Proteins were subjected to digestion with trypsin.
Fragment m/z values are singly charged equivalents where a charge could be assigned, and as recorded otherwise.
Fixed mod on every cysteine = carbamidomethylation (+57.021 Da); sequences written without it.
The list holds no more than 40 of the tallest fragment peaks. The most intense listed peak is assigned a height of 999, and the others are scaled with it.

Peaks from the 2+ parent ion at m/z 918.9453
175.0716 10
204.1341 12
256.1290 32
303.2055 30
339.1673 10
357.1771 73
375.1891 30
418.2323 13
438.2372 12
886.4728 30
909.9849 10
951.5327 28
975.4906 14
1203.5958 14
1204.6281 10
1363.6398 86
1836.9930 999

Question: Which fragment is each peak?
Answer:
204.1341 y2
303.2055 y3
418.2323 y4
975.4906 y9
1203.5958 y11
1363.6398 y12
175.0716 b2
375.1891 b4
256.1290 b3-H2O
357.1771 b4-H2O

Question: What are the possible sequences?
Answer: SSVTVCDINQAMLDVGK (secure, 99%)

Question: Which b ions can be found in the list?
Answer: b2 and b4.